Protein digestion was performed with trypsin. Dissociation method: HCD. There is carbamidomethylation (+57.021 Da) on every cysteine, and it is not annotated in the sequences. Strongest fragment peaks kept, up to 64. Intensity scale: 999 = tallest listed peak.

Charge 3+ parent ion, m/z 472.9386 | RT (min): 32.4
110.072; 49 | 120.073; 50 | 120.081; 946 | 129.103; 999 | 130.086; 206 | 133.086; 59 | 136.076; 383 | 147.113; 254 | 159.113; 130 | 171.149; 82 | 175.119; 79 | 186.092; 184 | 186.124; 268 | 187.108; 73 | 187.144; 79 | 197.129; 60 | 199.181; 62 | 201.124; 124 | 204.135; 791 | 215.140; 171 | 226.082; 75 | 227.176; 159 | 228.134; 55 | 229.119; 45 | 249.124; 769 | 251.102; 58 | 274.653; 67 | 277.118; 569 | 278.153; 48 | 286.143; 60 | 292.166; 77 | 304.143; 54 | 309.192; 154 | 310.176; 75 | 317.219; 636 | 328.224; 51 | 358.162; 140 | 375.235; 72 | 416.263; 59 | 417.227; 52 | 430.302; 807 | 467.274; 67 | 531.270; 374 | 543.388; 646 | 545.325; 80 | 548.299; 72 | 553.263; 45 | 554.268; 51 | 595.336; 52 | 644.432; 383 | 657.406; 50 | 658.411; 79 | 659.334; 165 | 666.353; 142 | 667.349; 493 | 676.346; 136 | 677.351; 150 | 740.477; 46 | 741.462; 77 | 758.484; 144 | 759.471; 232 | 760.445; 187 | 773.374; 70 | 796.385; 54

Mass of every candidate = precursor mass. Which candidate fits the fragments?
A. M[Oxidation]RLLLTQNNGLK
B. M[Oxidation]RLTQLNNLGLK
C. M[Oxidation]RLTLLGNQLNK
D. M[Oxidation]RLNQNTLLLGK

D
How many b and y ions match? 5 for A, 6 for B, 3 for C and 13 for D.

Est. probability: 99%
Peak identities: 147.113 [y1]; 204.135 [y2]; 317.219 [y3]; 159.113 [y3^2]; 430.302 [y4]; 543.388 [y5]; 644.432 [y6]; 758.484 [y7]; 304.143 [b2]; 417.227 [b3]; 531.270 [b4]; 659.334 [b5]; 773.374 [b6]; 129.103 [y1-18]; 130.086 [y1-17]; 186.124 [y2-18]; 187.108 [y2-17]; 740.477 [y7-18]; 467.274 [b4-64]; 328.224 [int(TLL)]